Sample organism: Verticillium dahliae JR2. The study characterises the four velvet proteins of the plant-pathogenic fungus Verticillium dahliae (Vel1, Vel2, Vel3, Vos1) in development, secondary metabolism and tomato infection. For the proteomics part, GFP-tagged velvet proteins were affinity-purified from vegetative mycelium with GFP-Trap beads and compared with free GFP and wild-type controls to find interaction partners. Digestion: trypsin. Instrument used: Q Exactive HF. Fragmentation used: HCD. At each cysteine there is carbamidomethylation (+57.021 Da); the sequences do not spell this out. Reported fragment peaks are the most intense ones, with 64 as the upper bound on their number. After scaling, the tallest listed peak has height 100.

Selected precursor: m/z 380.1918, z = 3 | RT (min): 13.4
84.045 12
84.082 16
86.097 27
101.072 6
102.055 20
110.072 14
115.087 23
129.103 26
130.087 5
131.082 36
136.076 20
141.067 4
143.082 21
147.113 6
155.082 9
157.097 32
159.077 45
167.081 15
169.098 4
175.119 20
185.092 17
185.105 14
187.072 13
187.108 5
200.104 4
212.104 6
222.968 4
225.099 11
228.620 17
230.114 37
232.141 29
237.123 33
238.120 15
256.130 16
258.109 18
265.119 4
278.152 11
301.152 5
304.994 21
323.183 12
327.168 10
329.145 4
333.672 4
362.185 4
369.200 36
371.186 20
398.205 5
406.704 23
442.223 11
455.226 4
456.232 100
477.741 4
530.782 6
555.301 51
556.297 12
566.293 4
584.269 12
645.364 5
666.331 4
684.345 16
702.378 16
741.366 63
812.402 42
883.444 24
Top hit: PSAAAGEVSHGR
Reliability: almost certain
Elemental formula: C46H75N17O17
Calculated monoisotopic mass: 1137.5527 Da
Precursor error: +0.8 ppm
Explained intensity: 80%
Protein match: Uncharacterized protein (BJF96_g4701, A0A2J8CJZ4)
Protein positions: 2-13
Neutral mass: 1137.554 Da
Residues whose order the peaks leave open: P1-S2
Labelled peaks: 456.232: y_4, 741.366: y_7, 555.301: y_5, 159.077: int SA, 812.402: y_8, 230.114: int SAA, 131.082: int SA-28, 369.200: y_3, 157.097: a_2, 232.141: y_2, 883.444: y_9, 406.704: y_8^2, 115.087: int AA-28, 143.082: int AA, 175.119: y_1, 102.055: imm. E, 371.186: y_7^2, 258.109: int AGE, 228.620: y_4^2, 185.092: b_2, 684.345: y_6, 256.130: b_3, 167.081: b_2-18, 238.120: b_3-18, 110.072: imm. H, 185.105: y_3^2, 187.072: int GE, 584.269: b_7, 84.045: imm. E-18, 442.223: y_9^2, 225.099: int SH, 278.152: y_5^2, 327.168: b_4, 212.104: int SAA-18, 398.205: b_5, 301.152: int SAAA, 187.108: int VS, 666.331: y_6-18, 329.145: int AAGE, 169.098: int VS-18, 477.741: y_10^2, 455.226: b_6, 141.067: int SA-18, 362.185: y_7-18^2, 200.104: int AAG, 333.672: y_6-18^2